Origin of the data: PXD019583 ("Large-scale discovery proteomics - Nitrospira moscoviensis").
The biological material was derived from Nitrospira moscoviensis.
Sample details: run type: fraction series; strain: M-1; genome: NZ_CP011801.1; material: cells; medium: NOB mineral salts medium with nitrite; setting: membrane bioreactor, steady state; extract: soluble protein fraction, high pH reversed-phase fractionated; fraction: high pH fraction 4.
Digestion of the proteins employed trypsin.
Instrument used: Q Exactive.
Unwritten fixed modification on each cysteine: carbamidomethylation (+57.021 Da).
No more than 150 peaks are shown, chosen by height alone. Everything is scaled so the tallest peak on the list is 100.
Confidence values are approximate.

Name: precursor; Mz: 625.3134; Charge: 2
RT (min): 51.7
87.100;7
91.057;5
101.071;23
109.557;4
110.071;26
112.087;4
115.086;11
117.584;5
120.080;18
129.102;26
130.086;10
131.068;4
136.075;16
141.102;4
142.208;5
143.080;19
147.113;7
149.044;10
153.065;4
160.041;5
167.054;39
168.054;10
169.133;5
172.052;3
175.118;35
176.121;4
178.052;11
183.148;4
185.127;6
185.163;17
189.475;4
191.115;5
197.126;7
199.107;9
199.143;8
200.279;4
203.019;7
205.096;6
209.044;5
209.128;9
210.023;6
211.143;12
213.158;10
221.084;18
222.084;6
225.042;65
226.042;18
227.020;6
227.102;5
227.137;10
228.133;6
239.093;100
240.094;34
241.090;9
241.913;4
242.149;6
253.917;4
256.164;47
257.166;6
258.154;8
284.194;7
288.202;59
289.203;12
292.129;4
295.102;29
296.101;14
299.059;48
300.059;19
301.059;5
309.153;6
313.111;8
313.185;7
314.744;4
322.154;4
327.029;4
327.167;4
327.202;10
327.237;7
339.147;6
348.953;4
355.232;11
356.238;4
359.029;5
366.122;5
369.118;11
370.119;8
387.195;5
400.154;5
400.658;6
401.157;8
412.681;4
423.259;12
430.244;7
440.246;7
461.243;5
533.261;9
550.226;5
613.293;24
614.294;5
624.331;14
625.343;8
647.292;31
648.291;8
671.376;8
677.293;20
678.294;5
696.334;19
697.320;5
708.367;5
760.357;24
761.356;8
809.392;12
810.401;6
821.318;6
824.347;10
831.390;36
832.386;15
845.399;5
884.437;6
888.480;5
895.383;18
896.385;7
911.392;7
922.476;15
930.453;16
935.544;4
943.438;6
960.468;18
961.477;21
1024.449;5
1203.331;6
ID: AALVAFPEEM(+15.99)R [fairly confident, 90%]
Formula: C55H88N14O17S
Share of listed intensity explained: 23%
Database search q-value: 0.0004
Protein match: Thiopurine S-methyltransferase (tpm, A0A0K2GB89)
Position in protein: 124-134
Order not shown by the fragments: P7-E9
Identified fragments: 112.087: R-NH3 immonium, 115.086: a2, 120.080: F immonium, 143.080: b2, 175.118: y1, 176.121: y1 isotope, 256.164: b3, 257.166: b3 isotope, 258.154: y2-CH4SO, 322.154: y2, 327.237: a4, 339.147: y5++, 355.232: b4, 356.238: b4 isotope, 387.195: y3-CH4SO, 412.681: y6++, 613.293: y5-CH4SO, 614.294: y5-CH4SO isotope, 677.293: y5, 678.294: y5 isotope, 760.357: y6-CH4SO, 761.356: y6-CH4SO isotope, 824.347: y6, 831.390: y7-CH4SO, 832.386: y7-CH4SO isotope, 895.383: y7, 896.385: y7 isotope